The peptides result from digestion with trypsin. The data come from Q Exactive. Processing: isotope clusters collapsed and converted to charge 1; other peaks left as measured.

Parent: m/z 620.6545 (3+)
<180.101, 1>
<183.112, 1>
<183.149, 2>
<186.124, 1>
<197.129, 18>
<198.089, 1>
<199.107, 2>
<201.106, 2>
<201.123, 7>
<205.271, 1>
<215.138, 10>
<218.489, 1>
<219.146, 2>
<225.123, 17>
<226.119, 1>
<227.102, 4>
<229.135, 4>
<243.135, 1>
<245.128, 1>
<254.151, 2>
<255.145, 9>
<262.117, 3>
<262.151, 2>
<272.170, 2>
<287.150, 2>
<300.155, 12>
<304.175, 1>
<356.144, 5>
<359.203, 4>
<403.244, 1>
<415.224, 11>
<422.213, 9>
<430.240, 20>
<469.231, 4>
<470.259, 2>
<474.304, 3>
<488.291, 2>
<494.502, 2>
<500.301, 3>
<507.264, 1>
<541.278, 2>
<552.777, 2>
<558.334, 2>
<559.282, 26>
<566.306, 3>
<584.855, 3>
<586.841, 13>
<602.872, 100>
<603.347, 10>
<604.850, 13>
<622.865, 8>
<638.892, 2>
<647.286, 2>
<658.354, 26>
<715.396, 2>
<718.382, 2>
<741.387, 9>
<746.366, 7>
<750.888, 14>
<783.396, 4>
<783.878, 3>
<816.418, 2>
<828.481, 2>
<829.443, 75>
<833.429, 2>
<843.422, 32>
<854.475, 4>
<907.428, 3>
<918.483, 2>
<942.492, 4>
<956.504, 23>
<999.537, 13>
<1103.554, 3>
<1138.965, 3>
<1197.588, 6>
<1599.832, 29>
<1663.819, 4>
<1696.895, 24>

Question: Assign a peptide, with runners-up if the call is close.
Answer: VPVFRPMDLM[Oxidation]VEASPR (fairly confident)

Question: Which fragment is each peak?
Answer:
| m/z | ion |
|---|---|
| 272.17 | y2 |
| 359.20 | y3 |
| 430.24 | y4 |
| 559.28 | y5 |
| 658.35 | y6 |
| 918.48 | y8 |
| 1663.82 | y14 |
| 197.13 | b2 |
| 942.49 | b8 |
| 843.42 | b15++ |
| 255.15 | y2-NH3 |
| 541.28 | y5-H2O |
| 741.39 | y7-CH4SO |
| 854.48 | y8-CH4SO |
| 1197.59 | y11-CH4SO |
| 1599.83 | y14-CH4SO |
| 300.16 | int. VEA |
| 403.24 | int. VFR |
| 500.30 | int. PVFR |

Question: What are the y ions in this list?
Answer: y2, y3, y4, y5, y6, y8 and y14.